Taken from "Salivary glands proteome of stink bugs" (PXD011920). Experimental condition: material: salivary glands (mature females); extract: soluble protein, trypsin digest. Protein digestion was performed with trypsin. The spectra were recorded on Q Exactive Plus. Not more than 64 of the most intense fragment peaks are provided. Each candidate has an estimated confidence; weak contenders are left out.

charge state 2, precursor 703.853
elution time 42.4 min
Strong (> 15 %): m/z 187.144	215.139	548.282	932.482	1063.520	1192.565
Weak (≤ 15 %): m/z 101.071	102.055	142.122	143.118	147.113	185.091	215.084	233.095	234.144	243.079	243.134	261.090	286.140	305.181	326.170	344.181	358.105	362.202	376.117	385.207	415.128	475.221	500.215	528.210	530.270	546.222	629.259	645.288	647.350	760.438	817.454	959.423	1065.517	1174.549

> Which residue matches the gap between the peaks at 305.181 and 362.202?
gap=57.021; residue=glycine (G); residue mass=57.021

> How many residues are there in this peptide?
A total of 13 residues.

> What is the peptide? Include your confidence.
TIEMDGLVWGASK (0.99)

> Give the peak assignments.
- y1, 147.113
- y2, 234.144
- y3, 305.181
- y4, 362.202
- y5, 548.282
- y6, 647.350
- y7, 760.438
- y8, 817.454
- y9, 932.482
- y10, 1063.520
- y11, 1192.565
- b2, 215.139
- b3, 344.181
- b4, 475.221
- y5-H2O, 530.270
- y11-H2O, 1174.549
- b3-H2O, 326.170
- b6-H2O, 629.259
- a2, 187.144
- EM-CO internal, 233.095
- EM-H2O internal, 243.079
- IE internal, 243.134
- EM internal, 261.090
- DGL internal, 286.140
- EMD-H2O internal, 358.105
- EMD internal, 376.117
- DGLV internal, 385.207
- immonium E, 102.055

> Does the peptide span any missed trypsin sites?
No, none.

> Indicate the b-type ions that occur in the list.
b2, b3 and b4.